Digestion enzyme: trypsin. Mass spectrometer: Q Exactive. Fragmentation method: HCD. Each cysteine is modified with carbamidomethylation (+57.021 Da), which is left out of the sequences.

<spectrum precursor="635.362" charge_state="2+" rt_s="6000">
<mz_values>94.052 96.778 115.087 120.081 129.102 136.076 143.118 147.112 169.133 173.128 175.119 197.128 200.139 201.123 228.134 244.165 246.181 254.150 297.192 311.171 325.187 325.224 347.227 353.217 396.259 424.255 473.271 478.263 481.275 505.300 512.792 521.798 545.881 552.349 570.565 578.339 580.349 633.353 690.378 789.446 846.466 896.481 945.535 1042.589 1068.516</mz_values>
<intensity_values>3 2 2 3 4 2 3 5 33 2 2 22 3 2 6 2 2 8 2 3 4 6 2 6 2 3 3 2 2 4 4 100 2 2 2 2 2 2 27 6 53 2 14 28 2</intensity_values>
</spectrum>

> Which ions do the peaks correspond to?
y1 +K (147.112) | y2 +V (246.181) | y3 +T (347.227) | y5 +GT (505.300) | y6 +Q (633.353) | y7 +G (690.378) | y8 +V (789.446) | y9 +G (846.466) | y10 +V (945.535) | y10^2 (473.271) | y11 +P (1042.589) | y11^2 (521.798) | y12^2 +I (578.339) | b3 +GGI (228.134) | b4 +P (325.187) | b5 +V (424.255) | b6 +G (481.275) | b7 +V (580.349) | y1-18 (129.102) | y11-18^2 (512.792) | a3 (200.139) | a4 (297.192) | a5 (396.259) | a7 (552.349) | int PV-28 (169.133) | int TV-28 (173.128) | int PV (197.128) | int TV (201.123) | int PVG (254.150) | int PVGV (353.217)

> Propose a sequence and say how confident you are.
GGIPVGVGQGTTVK
ID confidence: secure
Lower-ranked matches: n/a

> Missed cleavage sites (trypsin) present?
None were missed.

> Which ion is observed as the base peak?
The peak at m/z 521.798 is y11^2: the last 11 residues (PVGVGQGTTVK), charge 2+.